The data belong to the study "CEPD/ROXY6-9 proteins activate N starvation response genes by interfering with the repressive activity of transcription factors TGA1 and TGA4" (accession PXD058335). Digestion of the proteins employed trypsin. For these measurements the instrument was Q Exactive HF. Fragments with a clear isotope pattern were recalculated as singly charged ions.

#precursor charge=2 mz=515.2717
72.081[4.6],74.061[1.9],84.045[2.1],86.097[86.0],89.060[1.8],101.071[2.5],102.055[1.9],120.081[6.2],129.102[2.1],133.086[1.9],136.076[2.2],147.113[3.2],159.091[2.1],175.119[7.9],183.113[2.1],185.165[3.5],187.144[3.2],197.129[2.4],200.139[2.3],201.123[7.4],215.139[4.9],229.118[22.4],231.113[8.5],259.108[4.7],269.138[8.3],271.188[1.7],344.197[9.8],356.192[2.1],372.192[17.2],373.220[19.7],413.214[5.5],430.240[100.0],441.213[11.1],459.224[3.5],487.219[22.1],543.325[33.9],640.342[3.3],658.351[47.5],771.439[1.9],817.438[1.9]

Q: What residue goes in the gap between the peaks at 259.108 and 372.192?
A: Observed 113.084, residue mass 113.084, matched to leucine or isoleucine (L/I).

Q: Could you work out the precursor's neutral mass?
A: Result 1028.529 Da; calc: (m/z − 1.00728) × 2.

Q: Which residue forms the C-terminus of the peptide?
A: Arginine (R).

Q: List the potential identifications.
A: (pyro)-QFIDLGPTR, high

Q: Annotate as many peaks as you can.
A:
m/z 430.240: y4
m/z 86.097: Imm-L/I
m/z 658.351: y6
m/z 543.325: y5
m/z 229.118: ID internal
m/z 487.219: b4
m/z 373.220: y3
m/z 372.192: b3
m/z 344.197: a3
m/z 231.113: a2
m/z 175.119: y1
m/z 201.123: ID-CO internal
m/z 120.081: Imm-F
m/z 413.214: y4-NH3
m/z 259.108: b2
m/z 459.224: a4
m/z 640.342: y6-H2O
m/z 101.071: Imm-Q
m/z 356.192: y3-NH3
m/z 84.045: a1
m/z 74.061: Imm-T
m/z 771.439: y7

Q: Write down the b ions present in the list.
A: b2, b3 and b4.

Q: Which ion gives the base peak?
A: At m/z 430.240: y4, corresponding to the last 4 residues (GPTR), charge 1+.

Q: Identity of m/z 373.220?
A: m/z 373.220 = y3; the last 3 residues (PTR), charge 1+.